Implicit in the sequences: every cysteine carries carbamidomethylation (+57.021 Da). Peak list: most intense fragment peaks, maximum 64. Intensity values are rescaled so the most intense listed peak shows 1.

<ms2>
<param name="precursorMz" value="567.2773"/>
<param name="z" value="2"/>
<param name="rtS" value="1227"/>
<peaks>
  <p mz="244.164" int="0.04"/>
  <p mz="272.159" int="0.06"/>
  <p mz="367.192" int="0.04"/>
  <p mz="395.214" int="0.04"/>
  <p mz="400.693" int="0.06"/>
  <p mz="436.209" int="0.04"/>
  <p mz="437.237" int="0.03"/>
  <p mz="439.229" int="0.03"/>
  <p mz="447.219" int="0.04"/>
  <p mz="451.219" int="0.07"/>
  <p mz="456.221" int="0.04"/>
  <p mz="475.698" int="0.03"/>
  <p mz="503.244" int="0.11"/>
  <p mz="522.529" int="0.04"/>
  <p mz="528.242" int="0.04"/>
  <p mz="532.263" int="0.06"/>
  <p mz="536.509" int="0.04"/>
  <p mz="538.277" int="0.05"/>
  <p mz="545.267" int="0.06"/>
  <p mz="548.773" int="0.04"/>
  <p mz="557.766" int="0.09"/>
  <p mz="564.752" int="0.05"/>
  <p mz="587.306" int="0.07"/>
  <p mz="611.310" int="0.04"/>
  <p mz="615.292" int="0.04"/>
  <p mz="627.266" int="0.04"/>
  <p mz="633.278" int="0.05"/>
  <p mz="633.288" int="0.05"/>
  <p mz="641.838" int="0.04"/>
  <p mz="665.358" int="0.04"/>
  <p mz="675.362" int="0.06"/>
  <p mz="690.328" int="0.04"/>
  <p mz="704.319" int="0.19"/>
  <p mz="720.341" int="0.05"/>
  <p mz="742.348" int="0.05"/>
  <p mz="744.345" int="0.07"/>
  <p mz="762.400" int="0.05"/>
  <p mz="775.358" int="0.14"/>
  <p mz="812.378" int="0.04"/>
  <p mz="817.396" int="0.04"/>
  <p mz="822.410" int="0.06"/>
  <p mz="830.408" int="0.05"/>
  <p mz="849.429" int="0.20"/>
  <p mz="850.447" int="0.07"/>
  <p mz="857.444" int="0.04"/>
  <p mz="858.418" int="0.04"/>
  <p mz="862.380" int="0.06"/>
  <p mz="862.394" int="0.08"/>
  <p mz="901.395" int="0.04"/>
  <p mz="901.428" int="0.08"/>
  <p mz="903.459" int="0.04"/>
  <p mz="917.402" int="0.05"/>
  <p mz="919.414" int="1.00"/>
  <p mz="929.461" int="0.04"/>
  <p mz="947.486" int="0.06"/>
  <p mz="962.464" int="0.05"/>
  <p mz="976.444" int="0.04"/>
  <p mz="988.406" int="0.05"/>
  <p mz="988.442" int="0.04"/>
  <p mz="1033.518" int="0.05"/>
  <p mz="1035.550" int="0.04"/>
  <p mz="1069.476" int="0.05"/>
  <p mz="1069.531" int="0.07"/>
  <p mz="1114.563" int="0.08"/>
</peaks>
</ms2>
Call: TIGSAAEEEAR
Certainty: firm, 99%
Backbone bonds with an ion: 5 of 10; Order not shown by the fragments: T1-I2, E7-R11
Explained peaks: y9 919.41 | y6 704.32 | y7 775.36 | y8 862.39 | b3 272.16 | y5 633.29 | y9-H2O 901.40 | a3 244.16

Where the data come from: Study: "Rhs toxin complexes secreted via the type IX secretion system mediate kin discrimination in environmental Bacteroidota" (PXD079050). Material from Chryseobacterium nematophagum was analysed. Experimental condition: material: culture supernatant (secreted proteins); time: overnight culture; extract: TCA precipitation. Digestion: trypsin. The instrument used was timsTOF HT.